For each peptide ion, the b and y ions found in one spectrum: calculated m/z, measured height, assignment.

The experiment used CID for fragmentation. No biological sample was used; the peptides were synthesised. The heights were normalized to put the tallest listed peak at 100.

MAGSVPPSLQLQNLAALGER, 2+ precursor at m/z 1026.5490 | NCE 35
361.183	2% <y3>
446.207	2% <b5>
474.267	1% <y4>
545.304	2% <y5>
616.341	2% <y6>
803.949	100% <y15^2>
843.468	2% <y8>
853.483	3% <y16^2>
925.510	2% <y18^2>
971.527	1% <y9>
1084.611	2% <y10>
1212.670	3% <y11>
1509.838	2% <y14>
1606.891	16% <y15>

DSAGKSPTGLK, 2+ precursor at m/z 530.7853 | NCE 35
203.066	2% <b2>
230.114	2% <b5^2>
260.197	3% <y2>
273.630	1% <b6^2>
274.103	2% <b3>
317.218	5% <y3>
331.125	7% <b4>
365.727	1% <y7^2>
372.680	2% <b8^2>
394.237	10% <y8^2>
401.190	3% <b9^2>
418.266	5% <y4>
429.756	36% <y9^2>
457.733	3% <b10^2>
459.220	8% <b5>
473.272	100% <y10^2>
515.319	25% <y5>
546.252	9% <b6>
602.351	53% <y6>
643.305	2% <b7>
730.446	12% <y7>
744.352	3% <b8>
787.467	29% <y8>
801.374	4% <b9>
858.504	6% <y9>
914.458	10% <b10>

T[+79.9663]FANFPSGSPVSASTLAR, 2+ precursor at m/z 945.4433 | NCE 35
329.090	2% <b2>
359.240	3% <y3>
400.127	1% <b3>
460.288	5% <y4>
494.775	3% <y10^2>
514.170	3% <b4>
523.285	2% <y11^2>
547.320	11% <y5>
566.801	3% <y12^2>
615.328	25% <y13^2>
618.357	6% <y6>
661.238	24% <b5>
688.862	5% <y14^2>
705.389	15% <y7>
745.884	39% <y15^2>
758.291	6% <b6>
781.402	12% <y16^2>
804.457	16% <y8>
845.323	10% <b7>
854.936	5% <y17^2>
901.510	37% <y9>
902.344	11% <b8>
988.542	14% <y10>
989.376	7% <b9>
1045.564	11% <y11>
1086.429	2% <b10>
1132.596	8% <y12>
1185.498	3% <b11>
1229.648	100% <y13>
1272.530	1% <b12>
1343.567	2% <b13>
1376.717	15% <y14>
1490.760	14% <y15>
1561.797	2% <y16>
1644.731	1% <b16>
1715.768	2% <b17>

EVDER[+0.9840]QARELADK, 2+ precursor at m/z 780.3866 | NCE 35
262.140	18% <y2>
333.177	17% <y3>
344.145	3% <b3>
401.725	3% <y7^2>
446.261	15% <y4>
465.754	11% <y8^2>
473.188	13% <b4>
493.239	2% <b8^2>
544.296	20% <y9^2>
557.760	11% <b9^2>
575.304	25% <y5>
608.818	100% <y10^2>
614.302	4% <b10^2>
630.273	4% <b5>
649.820	5% <b11^2>
666.331	13% <y11^2>
707.334	23% <b12^2>
715.865	78% <y12^2>
731.405	64% <y6>
802.442	27% <y7>
829.369	2% <b7>
930.500	71% <y8>
985.470	9% <b8>
1087.585	8% <y9>
1114.512	17% <b9>
1216.628	9% <y10>
1227.596	17% <b10>
1298.634	16% <b11>
1331.655	3% <y11>
1413.661	38% <b12>

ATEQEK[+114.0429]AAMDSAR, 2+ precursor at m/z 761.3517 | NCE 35
246.156	3% <y2>
333.188	31% <y3>
430.193	6% <b4>
448.215	41% <y4>
482.237	3% <y8^2>
537.748	3% <b9^2>
546.759	2% <y9^2>
559.236	13% <b5>
579.255	59% <y5>
610.788	14% <y10^2>
650.293	82% <y6>
675.309	22% <y11^2>
721.330	100% <y7>
725.833	12% <y12^2>
801.374	25% <b6>
872.411	25% <b7>
943.448	24% <b8>
963.468	46% <y8>
1074.488	24% <b9>
1092.510	29% <y9>
1189.515	15% <b10>
1220.569	6% <y10>
1276.547	3% <b11>
1347.584	5% <b12>
1349.611	2% <y11>

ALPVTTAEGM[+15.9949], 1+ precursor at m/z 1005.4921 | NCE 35
381.250	1% <b4>
423.154	3% <y4>
524.202	6% <y5>
583.345	5% <b6>
625.250	21% <y6>
654.382	15% <b7>
783.425	39% <b8>
821.371	100% <y8>
840.446	21% <b9>
934.455	1% <y9>

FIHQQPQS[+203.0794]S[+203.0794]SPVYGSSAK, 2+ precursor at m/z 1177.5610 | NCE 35
392.214	1% <y4>
398.219	13% <b3>
449.235	11% <y5>
526.277	24% <b4>
612.299	25% <y6>
654.336	100% <b5>
751.389	2% <b6>
808.420	28% <y8>
879.447	12% <b7>
895.452	18% <y9>
978.955	1% <y15^2>
1047.485	15% <y16^2>
1068.990	2% <b16^2>
1104.508	1% <b17^2>
1185.563	3% <y10>
1475.675	3% <y11>
1546.702	1% <b10>
1643.755	5% <b11>
1700.786	27% <y13>
1742.823	4% <b12>
1828.845	4% <y14>
1905.886	3% <b13>
1956.903	2% <y15>

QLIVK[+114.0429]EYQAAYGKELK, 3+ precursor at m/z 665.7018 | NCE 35
242.150	6% <b2>
260.197	32% <y2>
355.234	3% <b3>
369.213	3% <y6^2>
389.239	3% <y3>
404.732	4% <y7^2>
440.250	8% <y8^2>
454.302	2% <b4>
494.777	2% <b7^2>
504.280	6% <y9^2>
517.334	2% <y4>
558.806	1% <b8^2>
574.356	12% <y5>
585.811	100% <y10^2>
594.325	2% <b9^2>
629.843	2% <b10^2>
650.333	43% <y11^2>
696.440	1% <b5>
737.419	20% <y6>
739.886	2% <b12^2>
771.402	67% <y12^2>
803.933	3% <b13^2>
808.456	21% <y7>
820.936	84% <y13^2>
825.483	1% <b6>
868.454	14% <b14^2>
877.478	52% <y14^2>
879.493	18% <y8>
924.996	7% <b15^2>
934.020	4% <y15^2>
1007.552	4% <y9>
1170.615	2% <y10>